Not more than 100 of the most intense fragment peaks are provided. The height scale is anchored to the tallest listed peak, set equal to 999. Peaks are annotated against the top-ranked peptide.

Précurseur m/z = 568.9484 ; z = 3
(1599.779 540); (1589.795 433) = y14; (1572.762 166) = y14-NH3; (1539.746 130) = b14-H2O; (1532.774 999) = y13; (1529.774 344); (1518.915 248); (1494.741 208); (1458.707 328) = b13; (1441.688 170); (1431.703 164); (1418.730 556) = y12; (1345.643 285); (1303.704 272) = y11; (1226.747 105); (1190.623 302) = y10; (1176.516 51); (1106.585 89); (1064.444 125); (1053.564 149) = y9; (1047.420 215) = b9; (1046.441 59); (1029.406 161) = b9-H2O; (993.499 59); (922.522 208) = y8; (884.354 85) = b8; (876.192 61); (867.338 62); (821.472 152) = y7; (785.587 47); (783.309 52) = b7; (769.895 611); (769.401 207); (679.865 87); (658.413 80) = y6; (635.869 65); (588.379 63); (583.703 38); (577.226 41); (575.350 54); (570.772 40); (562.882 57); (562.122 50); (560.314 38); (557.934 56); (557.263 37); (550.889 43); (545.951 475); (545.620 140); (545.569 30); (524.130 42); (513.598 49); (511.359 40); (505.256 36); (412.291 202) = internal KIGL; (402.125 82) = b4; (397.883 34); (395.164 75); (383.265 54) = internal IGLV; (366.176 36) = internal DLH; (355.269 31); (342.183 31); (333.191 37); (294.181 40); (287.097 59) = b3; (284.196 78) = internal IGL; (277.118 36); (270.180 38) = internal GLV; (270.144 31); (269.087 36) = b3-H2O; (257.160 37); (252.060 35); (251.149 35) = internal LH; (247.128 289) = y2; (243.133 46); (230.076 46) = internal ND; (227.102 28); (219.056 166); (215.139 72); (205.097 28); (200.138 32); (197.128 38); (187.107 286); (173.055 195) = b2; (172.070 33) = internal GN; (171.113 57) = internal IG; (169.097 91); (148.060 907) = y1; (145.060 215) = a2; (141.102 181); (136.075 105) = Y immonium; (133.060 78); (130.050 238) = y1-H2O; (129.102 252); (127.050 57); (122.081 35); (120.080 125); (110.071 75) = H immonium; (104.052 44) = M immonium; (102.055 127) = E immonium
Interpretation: DGNDLHMTYKIGLVE - firm, 99%
Elemental formula: C74H117N19O25S; Theoretical neutral mass: 1703.8189 Da; Explained intensity: 51%; Backbone bonds with an ion: 11 of 14; From protein: DnaJ homolog subfamily A member 2 (DNAJA2, Q2HJ94); Protein's organism: Bos taurus; Observed mass: 1703.823 Da; Stretches of unproven order: K10-L13

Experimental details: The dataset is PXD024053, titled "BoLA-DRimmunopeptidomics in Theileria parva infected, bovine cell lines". This sample is of Bos taurus origin. Enzyme field: none; sample not digested.